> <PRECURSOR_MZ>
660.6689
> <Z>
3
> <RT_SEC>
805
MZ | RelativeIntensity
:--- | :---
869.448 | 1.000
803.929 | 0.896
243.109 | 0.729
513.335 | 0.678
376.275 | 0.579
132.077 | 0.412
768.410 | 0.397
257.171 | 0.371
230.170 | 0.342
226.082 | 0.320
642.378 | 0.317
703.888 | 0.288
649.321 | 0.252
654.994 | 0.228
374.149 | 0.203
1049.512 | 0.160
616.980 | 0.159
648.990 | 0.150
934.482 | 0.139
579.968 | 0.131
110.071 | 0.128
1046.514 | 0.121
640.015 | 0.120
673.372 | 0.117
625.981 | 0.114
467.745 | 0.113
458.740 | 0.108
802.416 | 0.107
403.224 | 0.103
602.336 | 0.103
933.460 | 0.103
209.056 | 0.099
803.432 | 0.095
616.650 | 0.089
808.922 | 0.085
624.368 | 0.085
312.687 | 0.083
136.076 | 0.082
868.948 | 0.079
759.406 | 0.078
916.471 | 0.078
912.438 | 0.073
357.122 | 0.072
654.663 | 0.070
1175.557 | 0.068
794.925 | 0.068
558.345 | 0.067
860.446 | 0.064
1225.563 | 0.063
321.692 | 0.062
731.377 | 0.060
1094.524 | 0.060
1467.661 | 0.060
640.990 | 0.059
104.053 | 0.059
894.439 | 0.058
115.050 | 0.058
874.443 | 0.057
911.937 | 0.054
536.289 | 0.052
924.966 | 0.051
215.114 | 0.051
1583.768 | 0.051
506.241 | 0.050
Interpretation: NQMAEK(+229.16)DEYEHK(+229.16) 0.99
Elemental formula: C79[13C]8H136N20[15N]2O28S; Theoretical neutral mass: 1978.9824 Da; Precursor mass error: +1.2 ppm; Matched intensity: 78%; Stretches of unproven order: N1-Q2
Fragment assignments:
376.275 → y1
513.335 → y2
257.171 → y2++
642.378 → y3
321.692 → y3++
403.224 → y4++
934.482 → y5
467.745 → y5++
1049.512 → y6
703.888 → y7++
768.410 → y8++
803.929 → y9++
536.289 → y9+++
869.448 → y10++
579.968 → y10+++
243.109 → b2
374.149 → b3
1046.514 → b7
1175.557 → b8
1467.661 → b10
624.368 → y3-H2O
312.687 → y3-H2O++
916.471 → y5-H2O
458.740 → y5-H2O++
759.406 → y8-H2O++
794.925 → y9-H2O++
860.446 → y10-H2O++
924.966 → y11-NH3++
226.082 → b2-NH3
357.122 → b3-NH3
215.114 → a2
654.663 → p-H2O+++
654.994 → p-NH3+++
558.345 → int AEK(+229.16)
602.336 → int EK(+229.16)D
673.372 → int AEK(+229.16)D
731.377 → int EK(+229.16)DE
104.053 → imm. M
110.071 → imm. H
136.076 → imm. Y
230.170 → cleaved tag

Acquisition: This sample is of Homo sapiens origin. Conditions of this sample: material: sperm from semen; clinical group: normal. Digestion enzyme: trypsin. These are HCD spectra acquired on Orbitrap Fusion.